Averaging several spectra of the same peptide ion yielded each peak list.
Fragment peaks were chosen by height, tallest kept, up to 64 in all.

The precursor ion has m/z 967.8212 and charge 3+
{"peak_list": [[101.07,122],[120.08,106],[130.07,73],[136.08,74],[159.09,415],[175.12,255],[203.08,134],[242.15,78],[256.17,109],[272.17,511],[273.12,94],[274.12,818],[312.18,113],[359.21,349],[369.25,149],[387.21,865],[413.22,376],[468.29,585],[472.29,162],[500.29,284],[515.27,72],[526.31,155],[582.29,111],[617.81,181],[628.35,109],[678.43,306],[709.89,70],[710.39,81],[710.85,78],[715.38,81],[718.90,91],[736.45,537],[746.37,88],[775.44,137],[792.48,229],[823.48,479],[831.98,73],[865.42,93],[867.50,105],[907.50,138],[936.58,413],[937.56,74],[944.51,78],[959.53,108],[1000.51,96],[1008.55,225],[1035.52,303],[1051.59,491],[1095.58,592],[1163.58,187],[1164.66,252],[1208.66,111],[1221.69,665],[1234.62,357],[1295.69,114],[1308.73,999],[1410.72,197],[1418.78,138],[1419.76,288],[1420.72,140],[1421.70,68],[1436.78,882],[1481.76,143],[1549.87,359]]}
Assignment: SGQVIDHQAVQAWADSLSTDNPLPVPR (prob. 99%)
PTMs: none | Chemical formula: C126H197N37O42 | Residues the ladder does not order: S1-Q3, V4-Q8, A9-V10, P22-L23, P24-V25
What each peak is: 101.07 immonium Q | 159.09 immonium W | 175.12 y1+ | 272.17 y2+ | 273.12 b3+ | 468.29 y4+ | 582.29 b11++ | 617.81 b12++ | 678.43 y6+ | 710.85 b13++ | 746.37 b14++ | 775.44 y7-NH3+ | 792.48 y7+ | 865.42 b8+ | 907.50 y8+ | 1008.55 y9+ | 1035.52 b10+ | 1095.58 y10+ | 1163.58 b11+ | 1208.66 y11+ | 1234.62 b12+ | 1295.69 y12+ | 1410.72 y13+ | 1481.76 y14+

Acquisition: The sample analysed here came from Escherichia coli. The experiment used HCD for fragmentation.